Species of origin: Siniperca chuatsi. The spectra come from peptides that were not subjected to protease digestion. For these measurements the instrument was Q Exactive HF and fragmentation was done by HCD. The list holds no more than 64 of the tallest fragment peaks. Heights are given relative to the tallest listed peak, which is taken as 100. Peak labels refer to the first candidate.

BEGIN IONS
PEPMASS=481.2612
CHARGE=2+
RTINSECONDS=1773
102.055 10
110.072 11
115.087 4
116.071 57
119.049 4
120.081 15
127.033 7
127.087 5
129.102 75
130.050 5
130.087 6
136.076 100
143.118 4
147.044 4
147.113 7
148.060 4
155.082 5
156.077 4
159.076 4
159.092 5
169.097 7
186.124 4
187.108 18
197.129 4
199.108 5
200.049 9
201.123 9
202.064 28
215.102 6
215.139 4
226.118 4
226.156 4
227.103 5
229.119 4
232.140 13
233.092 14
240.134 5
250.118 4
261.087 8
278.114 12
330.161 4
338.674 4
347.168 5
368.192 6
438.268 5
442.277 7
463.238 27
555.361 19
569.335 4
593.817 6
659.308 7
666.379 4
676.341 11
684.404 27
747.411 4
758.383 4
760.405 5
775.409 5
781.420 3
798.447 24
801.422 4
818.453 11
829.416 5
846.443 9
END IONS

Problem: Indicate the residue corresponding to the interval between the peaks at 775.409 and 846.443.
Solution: The gap equals 71.034 and corresponds to alanine (A), which has a residue mass of 71.037.

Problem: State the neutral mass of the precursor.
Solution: 960.508 Da = 2 × (m/z − 1.00728).

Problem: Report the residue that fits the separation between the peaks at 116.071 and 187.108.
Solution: Difference 71.037, in line with alanine (A) (residue mass 71.037).

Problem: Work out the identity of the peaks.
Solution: 116.071: y1 | 187.108: y2 | 442.277: y4 | 555.361: y5 | 684.404: y6 | 798.447: y7 | 278.114: b2 | 676.341: b5 | 338.674: b5^2 | 775.409: b6 | 846.443: b7 | 169.097: y2-H2O | 781.420: y7-NH3 | 261.087: b2-NH3 | 659.308: b5-NH3 | 330.161: b5-NH3^2 | 758.383: b6-NH3 | 829.416: b7-NH3 | 250.118: a2 | 747.411: a6 | 818.453: a7 | 102.055: immonium E | 136.076: immonium Y

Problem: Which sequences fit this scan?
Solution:
  YNELRVAP, firm

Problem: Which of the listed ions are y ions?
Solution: y1, y2, y4, y5, y6 and y7.

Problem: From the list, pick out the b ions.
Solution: b2, b5, b6 and b7.

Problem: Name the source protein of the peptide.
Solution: Skeletal muscle alpha-actin (Q6TKP3), residues 93 to 100; the same sequence is also encoded elsewhere (other genes: 1).

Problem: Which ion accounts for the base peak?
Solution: The ion immonium Y accounts for m/z 136.076: the immonium ion of tyrosine.